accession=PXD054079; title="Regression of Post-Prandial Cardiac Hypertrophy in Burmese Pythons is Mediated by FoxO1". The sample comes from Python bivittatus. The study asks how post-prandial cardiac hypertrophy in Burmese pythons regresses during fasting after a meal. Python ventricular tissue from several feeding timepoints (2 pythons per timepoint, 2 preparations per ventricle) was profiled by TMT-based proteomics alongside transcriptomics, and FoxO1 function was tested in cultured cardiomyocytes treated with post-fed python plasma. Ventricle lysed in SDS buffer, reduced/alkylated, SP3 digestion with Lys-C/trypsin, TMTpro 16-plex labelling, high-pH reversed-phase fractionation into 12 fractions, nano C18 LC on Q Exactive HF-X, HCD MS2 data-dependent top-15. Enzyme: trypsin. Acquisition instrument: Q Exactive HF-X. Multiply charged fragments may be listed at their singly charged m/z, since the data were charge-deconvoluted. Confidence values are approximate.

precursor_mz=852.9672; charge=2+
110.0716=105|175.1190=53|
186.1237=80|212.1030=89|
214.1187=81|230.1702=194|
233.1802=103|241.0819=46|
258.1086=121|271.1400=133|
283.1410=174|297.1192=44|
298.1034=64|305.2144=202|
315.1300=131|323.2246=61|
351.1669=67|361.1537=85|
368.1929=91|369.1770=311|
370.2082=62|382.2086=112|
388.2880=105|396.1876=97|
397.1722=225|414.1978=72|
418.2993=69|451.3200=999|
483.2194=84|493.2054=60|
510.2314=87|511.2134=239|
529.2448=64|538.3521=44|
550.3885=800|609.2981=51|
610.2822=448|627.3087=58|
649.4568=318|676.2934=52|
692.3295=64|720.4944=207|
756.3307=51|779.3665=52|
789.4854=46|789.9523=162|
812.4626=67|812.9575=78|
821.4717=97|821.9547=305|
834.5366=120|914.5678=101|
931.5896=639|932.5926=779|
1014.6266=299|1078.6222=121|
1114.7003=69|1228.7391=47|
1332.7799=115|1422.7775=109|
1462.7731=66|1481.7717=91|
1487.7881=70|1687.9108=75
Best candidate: QEGVNVM[Oxidation]PNAVVK[TMTpro]
ID confidence: 99%
Other candidates: none close
Modified residues: oxidation on M7 and a TMTpro tag on K13 | Elemental formula: C67[13C]7H126N18[15N]2O23S | Calculated monoisotopic mass: 1703.9201 Da | Matched intensity: 63% | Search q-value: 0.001 | Taxon: Python bivittatus | Measured neutral mass: 1703.920 Da | Order not shown by the fragments: Q1-E2, N5-V6
Matched peaks:
110.0716=105 [?]|175.1190=53 [?]|
186.1237=80 [internal-VN-CO]|212.1030=89 [internal-PN]|
214.1187=81 [internal-VN]|230.1702=194 [?]|
233.1802=103 [?]|241.0819=46 [b2-NH3+]|
258.1086=121 [b2+]|271.1400=133 [internal-GVN]|
283.1410=174 [internal-PNA]|297.1192=44 [b3-H2O+]|
298.1034=64 [b3-NH3+]|305.2144=202 [cleaved tag]|
315.1300=131 [b3+]|323.2246=61 [?]|
351.1669=67 [?]|361.1537=85 [internal-NVM[Oxidation]]|
368.1929=91 [?]|369.1770=311 [?]|
370.2082=62 [internal-GVNV]|382.2086=112 [internal-PNAV]|
388.2880=105 [?]|396.1876=97 [b4-H2O+]|
397.1722=225 [b4-NH3+]|414.1978=72 [b4+]|
418.2993=69 [?]|451.3200=999 [y1+]|
483.2194=84 [?]|493.2054=60 [?]|
510.2314=87 [b5-H2O+]|511.2134=239 [b5-NH3+]|
529.2448=64 [?]|538.3521=44 [?]|
550.3885=800 [y2+]|609.2981=51 [b6-H2O+]|
610.2822=448 [b6-NH3+]|627.3087=58 [b6+]|
649.4568=318 [y3+]|676.2934=52 [?]|
692.3295=64 [?]|720.4944=207 [y4+]|
756.3307=51 [b7-H2O+]|779.3665=52 [?]|
789.4854=46 [?]|789.9523=162 [?]|
812.4626=67 [?]|812.9575=78 [?]|
821.4717=97 [?]|821.9547=305 [?]|
834.5366=120 [y5+]|914.5678=101 [y6-NH3+]|
931.5896=639 [y6+]|932.5926=779 [?]|
1014.6266=299 [y7-CH4SO+]|1078.6222=121 [y7+]|
1114.7003=69 [?]|1228.7391=47 [?]|
1332.7799=115 [?]|1422.7775=109 [?]|
1462.7731=66 [?]|1481.7717=91 [?]|
1487.7881=70 [?]|1687.9108=75 [?]